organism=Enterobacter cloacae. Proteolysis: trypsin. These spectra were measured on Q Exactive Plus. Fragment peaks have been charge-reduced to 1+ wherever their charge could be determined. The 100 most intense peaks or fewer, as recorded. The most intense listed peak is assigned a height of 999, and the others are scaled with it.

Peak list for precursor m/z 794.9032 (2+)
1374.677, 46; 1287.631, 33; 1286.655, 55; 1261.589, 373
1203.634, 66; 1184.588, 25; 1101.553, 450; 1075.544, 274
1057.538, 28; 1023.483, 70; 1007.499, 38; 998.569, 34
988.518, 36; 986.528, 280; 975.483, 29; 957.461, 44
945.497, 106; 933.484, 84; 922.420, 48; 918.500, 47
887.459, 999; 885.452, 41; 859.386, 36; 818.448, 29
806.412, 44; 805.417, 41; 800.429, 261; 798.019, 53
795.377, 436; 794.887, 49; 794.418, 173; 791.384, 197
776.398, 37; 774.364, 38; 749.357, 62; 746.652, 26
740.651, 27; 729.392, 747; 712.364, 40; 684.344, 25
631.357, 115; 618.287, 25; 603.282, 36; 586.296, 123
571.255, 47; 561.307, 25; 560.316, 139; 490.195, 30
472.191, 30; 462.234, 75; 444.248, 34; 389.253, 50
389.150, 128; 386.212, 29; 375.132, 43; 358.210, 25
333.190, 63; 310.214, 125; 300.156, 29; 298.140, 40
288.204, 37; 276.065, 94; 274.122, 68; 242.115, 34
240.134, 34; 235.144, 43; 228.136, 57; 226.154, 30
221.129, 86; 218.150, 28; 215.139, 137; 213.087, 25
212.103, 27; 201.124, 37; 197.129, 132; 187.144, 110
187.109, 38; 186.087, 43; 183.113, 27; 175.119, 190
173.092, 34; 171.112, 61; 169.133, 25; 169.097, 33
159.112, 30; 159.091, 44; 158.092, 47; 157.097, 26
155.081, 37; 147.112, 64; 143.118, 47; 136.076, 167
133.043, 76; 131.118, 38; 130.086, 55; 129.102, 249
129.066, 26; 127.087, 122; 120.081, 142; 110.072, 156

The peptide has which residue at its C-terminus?
The residue is arginine (R).

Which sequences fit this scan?
LTLC[+57.0215]DVSAPAVEASR
Match confidence: 99%

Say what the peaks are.
887.459 (y9); 729.392 (y7); 1101.553 (y11); 1261.589 (y12); 986.528 (y10); 800.429 (y8); 175.119 (y1); 215.139 (b2); 197.129 (b2-H2O); 389.150 (int LC[+57.0215]D); 310.214 (b3-H2O); 187.144 (a2); 276.065 (int C[+57.0215]D); 133.043 (imm. C(cam)); 462.234 (y4); 274.122 (int LC[+57.0215]); 333.190 (y3); 171.112 (int AV); 158.092 (y1-NH3); 143.118 (int AV-CO); 1374.677 (y13); 375.132 (int C[+57.0215]DV); 712.364 (y7-NH3); 187.109 (int VS); 603.282 (b5); 240.134 (int APA); 169.097 (int AP); 159.112 (int VS-CO); 490.195 (int TLC[+57.0215]D); 300.156 (int AVE); 684.344 (b6-H2O); 561.307 (y5)

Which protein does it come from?
Ribosomal RNA small subunit methyltransferase C (rsmC, A0A7H8U9D0), residues 223 to 237 (not unique: other genes encoding it, 1).

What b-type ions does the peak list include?
b2 and b5.